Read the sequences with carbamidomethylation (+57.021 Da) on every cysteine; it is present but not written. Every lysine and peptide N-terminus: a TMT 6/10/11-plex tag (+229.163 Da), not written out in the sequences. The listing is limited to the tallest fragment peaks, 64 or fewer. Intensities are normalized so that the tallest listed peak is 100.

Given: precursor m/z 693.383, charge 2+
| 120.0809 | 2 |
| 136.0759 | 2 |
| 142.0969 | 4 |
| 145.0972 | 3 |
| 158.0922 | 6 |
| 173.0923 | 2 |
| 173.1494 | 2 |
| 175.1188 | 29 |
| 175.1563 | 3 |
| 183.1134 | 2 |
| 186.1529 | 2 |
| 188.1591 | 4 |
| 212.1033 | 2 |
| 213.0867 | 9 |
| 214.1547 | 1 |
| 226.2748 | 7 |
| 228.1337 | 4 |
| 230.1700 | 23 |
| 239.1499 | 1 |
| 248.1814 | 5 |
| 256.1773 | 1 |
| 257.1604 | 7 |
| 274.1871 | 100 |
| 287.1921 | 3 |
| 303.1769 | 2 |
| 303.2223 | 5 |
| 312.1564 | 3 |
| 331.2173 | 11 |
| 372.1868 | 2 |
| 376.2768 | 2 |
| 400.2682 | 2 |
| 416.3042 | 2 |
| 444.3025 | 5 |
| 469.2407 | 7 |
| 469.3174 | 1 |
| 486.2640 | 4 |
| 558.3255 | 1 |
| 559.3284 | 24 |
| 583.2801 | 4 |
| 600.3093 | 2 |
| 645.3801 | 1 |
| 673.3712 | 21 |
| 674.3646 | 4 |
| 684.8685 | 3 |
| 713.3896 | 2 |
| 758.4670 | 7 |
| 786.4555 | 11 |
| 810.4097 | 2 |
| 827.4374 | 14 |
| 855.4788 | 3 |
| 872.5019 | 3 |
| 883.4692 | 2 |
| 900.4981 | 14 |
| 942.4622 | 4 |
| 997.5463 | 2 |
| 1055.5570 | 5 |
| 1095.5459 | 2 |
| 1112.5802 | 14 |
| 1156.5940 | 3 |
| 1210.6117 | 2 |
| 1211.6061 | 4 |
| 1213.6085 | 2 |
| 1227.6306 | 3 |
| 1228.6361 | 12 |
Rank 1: TLDNLNPDVR
Probability correct: 0.99
PTMs: only the fixed ones; Calculated monoisotopic mass: 1384.7513 Da; Protein: Transcription initiation factor TFIID subunit 2 (TAF2, Q6P1X5); Protein positions: 818-827; Order taken from the database: none
Interpreted peaks:
175.12: y1
274.19: y2
486.26: y4
600.31: y5
713.39: y6
827.44: y7
942.46: y8
1055.56: y9
331.22: b1
444.30: b2
559.33: b3
673.37: b4
786.46: b5
900.50: b6
997.55: b7
1112.58: b8
158.09: y1-NH3
256.18: y2-H2O
257.16: y2-NH3
372.19: y3-NH3
469.24: y4-NH3
583.28: y5-NH3
810.41: y7-NH3
883.47: b6-NH3
1095.55: b8-NH3
303.22: a1
416.30: a2
645.38: a4
872.50: a6
684.87: prec-NH3²⁺
212.10: internal-NP
213.09: internal-PD
228.13: internal-NL
312.16: internal-PDV
230.17: intact tag

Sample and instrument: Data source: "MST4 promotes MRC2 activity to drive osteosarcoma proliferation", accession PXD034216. The sample derives from Homo sapiens. Recorded for this sample: strain: SaOS-2; material: osteosarcoma cells; tmt mix: MST4 overexpression and empty vector control, three replicates each. Protein cleavage by trypsin. Fragmentation by HCD; spectra measured on Orbitrap Fusion.